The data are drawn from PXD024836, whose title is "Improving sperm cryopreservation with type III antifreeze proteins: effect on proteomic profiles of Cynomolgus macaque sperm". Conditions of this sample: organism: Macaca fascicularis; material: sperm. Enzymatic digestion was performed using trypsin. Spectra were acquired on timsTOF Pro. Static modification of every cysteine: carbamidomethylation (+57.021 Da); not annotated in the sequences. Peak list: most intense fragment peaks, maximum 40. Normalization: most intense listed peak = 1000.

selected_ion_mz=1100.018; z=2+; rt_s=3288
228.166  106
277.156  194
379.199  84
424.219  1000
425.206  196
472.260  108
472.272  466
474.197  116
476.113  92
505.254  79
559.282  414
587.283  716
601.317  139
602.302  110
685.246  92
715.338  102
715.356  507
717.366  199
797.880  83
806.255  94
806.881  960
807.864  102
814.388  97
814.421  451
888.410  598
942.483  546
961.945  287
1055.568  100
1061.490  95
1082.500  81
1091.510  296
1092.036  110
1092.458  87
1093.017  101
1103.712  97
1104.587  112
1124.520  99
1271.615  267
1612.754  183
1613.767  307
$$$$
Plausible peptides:
1) IYFYPEDDTIQVNEPEVK, 0.99
Modified residues: none
Chemical formula: C101H147N21O34
Share of listed intensity explained: 75%
Fragment assignments: 472.272 [y4], 601.317 [y5], 715.356 [y6], 814.421 [y7], 942.483 [y8], 1055.568 [y9], 1612.754 [y14], 806.881 [y14++], 888.410 [y15++], 961.945 [y16++], 277.156 [b2], 424.219 [b3], 587.283 [b4], 797.880 [y14-H2O++], 559.282 [a4], 1091.510 [parent-NH3++], 474.197 [internal YFY], 1613.767 [y14 13C]